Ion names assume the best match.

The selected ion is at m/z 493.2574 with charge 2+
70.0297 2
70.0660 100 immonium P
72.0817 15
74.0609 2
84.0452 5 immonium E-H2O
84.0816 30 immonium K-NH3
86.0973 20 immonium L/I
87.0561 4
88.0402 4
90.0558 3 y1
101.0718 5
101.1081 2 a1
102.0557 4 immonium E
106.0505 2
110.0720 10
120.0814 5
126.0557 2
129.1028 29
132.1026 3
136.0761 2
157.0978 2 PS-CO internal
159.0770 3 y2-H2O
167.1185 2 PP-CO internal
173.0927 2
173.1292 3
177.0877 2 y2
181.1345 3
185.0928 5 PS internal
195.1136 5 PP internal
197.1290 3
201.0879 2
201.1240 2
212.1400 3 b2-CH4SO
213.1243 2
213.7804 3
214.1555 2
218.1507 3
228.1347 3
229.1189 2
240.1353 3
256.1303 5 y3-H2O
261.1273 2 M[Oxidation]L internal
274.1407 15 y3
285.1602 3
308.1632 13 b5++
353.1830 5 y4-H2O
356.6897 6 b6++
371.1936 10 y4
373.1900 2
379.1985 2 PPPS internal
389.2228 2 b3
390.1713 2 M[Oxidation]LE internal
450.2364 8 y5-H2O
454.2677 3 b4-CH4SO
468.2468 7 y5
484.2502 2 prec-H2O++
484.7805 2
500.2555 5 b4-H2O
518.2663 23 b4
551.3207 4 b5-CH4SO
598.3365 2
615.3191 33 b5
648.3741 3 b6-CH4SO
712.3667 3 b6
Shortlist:
- KM[Oxidation]LEPPPSA - confident
Modified residues: oxidation on M2
Elemental formula: C43H72N10O14S
Calculated monoisotopic mass: 984.4950 Da
Mass error: +5.3 ppm
Intensity explained: 73%
Bond coverage: 6 of 8
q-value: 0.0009
Protein: Kinesin-like protein KIF20A (KIF20A, O95235)
Location: 715-723
Organism: Homo sapiens

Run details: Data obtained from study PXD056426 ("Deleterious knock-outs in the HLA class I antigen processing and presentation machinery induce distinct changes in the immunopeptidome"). Taxonomy: Homo sapiens. Conditions of this sample: strain: HAP1; material: cultured cells; extract: HLA class I immunopeptides (W6/32 immunoprecipitation). No enzymatic digestion preceded the measurement of these peptides. Instrument: Q Exactive HF, HCD.